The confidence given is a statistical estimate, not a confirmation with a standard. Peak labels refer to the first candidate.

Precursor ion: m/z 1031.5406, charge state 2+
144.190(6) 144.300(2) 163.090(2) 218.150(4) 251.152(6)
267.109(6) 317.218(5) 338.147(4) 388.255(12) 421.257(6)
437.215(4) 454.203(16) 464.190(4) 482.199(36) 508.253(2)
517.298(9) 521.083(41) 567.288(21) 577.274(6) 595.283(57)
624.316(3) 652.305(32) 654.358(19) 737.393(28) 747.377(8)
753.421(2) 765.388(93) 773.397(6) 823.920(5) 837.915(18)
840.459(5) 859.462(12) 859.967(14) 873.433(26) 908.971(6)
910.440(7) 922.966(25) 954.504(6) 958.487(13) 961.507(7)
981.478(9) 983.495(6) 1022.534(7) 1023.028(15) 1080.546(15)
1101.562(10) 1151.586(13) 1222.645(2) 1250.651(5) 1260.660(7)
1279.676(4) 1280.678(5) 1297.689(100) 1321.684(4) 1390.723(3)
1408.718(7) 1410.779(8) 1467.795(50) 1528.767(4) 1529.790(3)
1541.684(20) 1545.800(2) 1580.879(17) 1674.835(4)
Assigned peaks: {"218.150": "y2", "251.152": "internal HL", "267.109": "internal EH", "317.218": "y3", "338.147": "internal HEA", "388.255": "y4", "421.257": "internal HLGL", "437.215": "internal EHLG", "454.203": "a5", "464.190": "b5-H2O", "482.199": "b5", "517.298": "y5", "567.288": "a6", "577.274": "b6-H2O", "595.283": "b6", "652.305": "b7", "654.358": "y6", "737.393": "a8", "747.377": "b8-H2O", "753.421": "y7", "765.388": "b8", "773.397": "b15++", "837.915": "b16++", "840.459": "y8", "859.462": "y16++", "859.967": "y16++ 13C", "873.433": "b17++", "922.966": "b18++", "954.504": "y9", "958.487": "b19++", "961.507": "b10", "1022.534": "precursor-H2O++", "1023.028": "precursor-NH3++", "1101.562": "y10", "1279.676": "y12-H2O", "1280.678": "y12-NH3", "1297.689": "y12", "1390.723": "b14-H2O", "1408.718": "b14", "1410.779": "y13", "1467.795": "y14", "1528.767": "b15-NH3", "1580.879": "y15", "1674.835": "b16"}
Top candidate: GGTEHLGLPVFNSVHEAVAK (confidence 0.99)
Modifications: none
Monoisotopic mass: 2061.0643 Da
Error: +1.1 ppm
Protein match: Succinate--CoA ligase [ADP-forming] subunit alpha (sucD, A1AZH6)
Taxon: Paracoccus denitrificans
Observed mass: 2061.067 Da
Residues whose order the peaks leave open: G1-E4, P9-V10

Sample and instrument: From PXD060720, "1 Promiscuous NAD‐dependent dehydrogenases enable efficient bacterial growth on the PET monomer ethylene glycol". organism=Paracoccus denitrificans SD1. Proteins were proteolysed with trypsin. Peptides were fragmented with HCD and the spectra were recorded on Orbitrap Exploris 480.